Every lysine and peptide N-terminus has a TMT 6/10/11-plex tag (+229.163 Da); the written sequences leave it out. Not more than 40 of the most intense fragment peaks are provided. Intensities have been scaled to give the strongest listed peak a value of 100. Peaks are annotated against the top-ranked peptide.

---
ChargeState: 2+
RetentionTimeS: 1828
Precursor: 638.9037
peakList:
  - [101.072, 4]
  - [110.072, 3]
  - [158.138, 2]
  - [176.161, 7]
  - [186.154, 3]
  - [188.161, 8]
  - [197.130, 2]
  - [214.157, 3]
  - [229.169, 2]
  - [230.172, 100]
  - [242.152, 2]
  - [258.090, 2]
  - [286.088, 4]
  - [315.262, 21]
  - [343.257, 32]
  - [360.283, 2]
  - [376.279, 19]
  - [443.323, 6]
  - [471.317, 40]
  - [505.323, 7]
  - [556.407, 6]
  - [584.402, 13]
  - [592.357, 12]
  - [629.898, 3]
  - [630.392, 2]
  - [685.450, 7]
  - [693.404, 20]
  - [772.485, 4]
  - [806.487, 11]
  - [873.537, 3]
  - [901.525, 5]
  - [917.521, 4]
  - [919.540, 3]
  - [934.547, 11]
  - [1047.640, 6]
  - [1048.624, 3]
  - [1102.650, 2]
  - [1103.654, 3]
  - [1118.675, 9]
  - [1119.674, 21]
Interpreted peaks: 376.279 (y1) | 505.323 (y2) | 592.357 (y3) | 693.404 (y4) | 806.487 (y5) | 934.547 (y6) | 343.257 (b1) | 471.317 (b2) | 584.402 (b3) | 685.450 (b4) | 772.485 (b5) | 901.525 (b6) | 917.521 (y6-NH3) | 315.262 (a1) | 443.323 (a2) | 556.407 (a3) | 873.537 (a6) | 629.898 (prec-H2O^2) | 630.392 (prec-NH3^2) | 214.157 (int(QI-CO)) | 242.152 (int(QI)) | 101.072 (imm(Q)) | 230.172 (whole tag)
ID: LQITSEK - 99%
Modified residues: only the fixed ones
Intensity explained: 81%
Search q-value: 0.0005
Neutral mass: 1275.793 Da

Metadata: Proteins were digested with trypsin. Precursors were fragmented using HCD.